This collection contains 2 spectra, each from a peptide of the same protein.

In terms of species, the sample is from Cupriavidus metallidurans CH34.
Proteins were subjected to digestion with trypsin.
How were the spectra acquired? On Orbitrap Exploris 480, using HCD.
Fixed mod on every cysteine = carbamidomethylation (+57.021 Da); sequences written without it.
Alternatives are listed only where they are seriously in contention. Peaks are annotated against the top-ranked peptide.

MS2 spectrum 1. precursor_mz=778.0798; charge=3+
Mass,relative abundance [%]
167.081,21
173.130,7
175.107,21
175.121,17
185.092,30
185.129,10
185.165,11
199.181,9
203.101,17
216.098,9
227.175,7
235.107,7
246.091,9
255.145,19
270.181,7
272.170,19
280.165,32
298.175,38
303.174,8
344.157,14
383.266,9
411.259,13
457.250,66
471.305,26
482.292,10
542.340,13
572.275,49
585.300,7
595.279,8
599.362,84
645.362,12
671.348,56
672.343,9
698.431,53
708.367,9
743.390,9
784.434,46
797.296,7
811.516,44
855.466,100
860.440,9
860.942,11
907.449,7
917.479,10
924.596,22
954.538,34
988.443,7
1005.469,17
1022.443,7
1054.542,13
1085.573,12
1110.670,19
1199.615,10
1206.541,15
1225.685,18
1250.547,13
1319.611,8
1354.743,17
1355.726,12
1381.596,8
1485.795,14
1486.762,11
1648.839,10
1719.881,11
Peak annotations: 175.121 (y1 +R); 471.305 (y4 +PAK); 542.340 (y5 +A); 599.362 (y6 +G); 698.431 (y7 +V); 811.516 (y8 +L); 924.596 (y9 +I); 1110.670 (y11 +GE); 1225.685 (y12 +D); 1354.743 (y13 +E); 1485.795 (y14 +M); 743.390 (y14 2+); 1648.839 (y15 +Y); 1719.881 (y16 +A); 860.440 (y16 2+); 203.101 (b2 +TT); 185.092 (b2-H2O); 175.107 (a2); 270.181 (internal LVG); 280.165 (internal PSI-H2O); 298.175 (internal PSI); 383.266 (internal ILVG); 411.259 (internal PSII); 645.362 (internal PSIIAY); 860.942 (y16 2+ M+1)
Best match: TTPSIIAYMEDGEILVGAPAKR
ID confidence: confident, 99%
Other candidates: none
Likely also present: NTQLQDTFGMNMVALVDGQPR (3+, m/z 779.04): 216.098 (b2); 272.170 (y2); 344.157 (b3); 457.250 (y4); 572.275 (y5); 585.300 (b5); 671.348 (y6); 784.434 (y7); 855.466 (y8); 954.538 (y9); 1005.469 (b9); 1085.573 (y10); 1199.615 (y11); 1250.547 (b11); 1381.596 (b12)

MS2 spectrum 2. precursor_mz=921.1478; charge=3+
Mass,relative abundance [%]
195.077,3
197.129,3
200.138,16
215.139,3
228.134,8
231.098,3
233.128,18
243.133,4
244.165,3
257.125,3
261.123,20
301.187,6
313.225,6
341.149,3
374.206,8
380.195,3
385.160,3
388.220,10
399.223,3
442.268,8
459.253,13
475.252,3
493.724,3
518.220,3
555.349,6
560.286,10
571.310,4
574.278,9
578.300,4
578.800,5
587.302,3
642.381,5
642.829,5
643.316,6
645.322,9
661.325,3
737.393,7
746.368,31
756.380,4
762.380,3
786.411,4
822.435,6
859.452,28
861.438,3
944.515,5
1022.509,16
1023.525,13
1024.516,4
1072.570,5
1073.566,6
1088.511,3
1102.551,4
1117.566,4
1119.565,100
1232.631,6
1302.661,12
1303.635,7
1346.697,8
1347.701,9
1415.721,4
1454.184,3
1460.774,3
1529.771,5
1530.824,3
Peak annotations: 244.165 (y2 +PK); 301.187 (y3 +G); 388.220 (y4 +S); 459.253 (y5 +A); 574.278 (y6 +D); 645.322 (y7 +A); 746.368 (y8 +T); 859.452 (y9 +I); 1022.509 (y10 +Y); 1119.565 (y11 +P); 560.286 (y11 2+); 1232.631 (y12 +L); 1346.697 (y13 +N); 200.138 (b2 +AK); 313.225 (b3 +I); 442.268 (b4 +E); 555.349 (b5 +L); 642.381 (b6 +S); 944.515 (b9 +SSQ); 1072.570 (b10 +Q); 587.302 (b11 2+ +T); 1302.661 (b12 +E); 1415.721 (b13 +I); 1529.771 (b14 +N); 1102.551 (y11-NH3); 786.411 (y15-NH3 2+); 578.300 (b11-H2O 2+); 578.800 (b11-NH3 2+); 642.829 (b12-H2O 2+); 643.316 (b12-NH3 2+); 756.380 (b14-H2O 2+); 197.129 (internal IT-H2O); 215.139 (internal IT); 228.134 (internal IN); 231.098 (internal TE); 233.128 (internal PY-CO); 243.133 (internal IE); 257.125 (internal QQ); 261.123 (internal PY); 374.206 (internal LPY); 475.252 (internal PYIT); 1073.566 (b10 M+1); 1347.701 (y13 M+1)
Best match: AKIELSSSQQTEINLPYITADASGPK
ID confidence: confident, 99%
Other candidates: none

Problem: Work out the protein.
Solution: Chaperone protein DnaK (dnaK, O33522).

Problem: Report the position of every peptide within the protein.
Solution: TTPSIIAYMEDGEILVGAPAKR (35-56), AKIELSSSQQTEINLPYITADASGPK (270-295).

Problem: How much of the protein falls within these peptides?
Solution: A total of 48 of 648 residues (7%).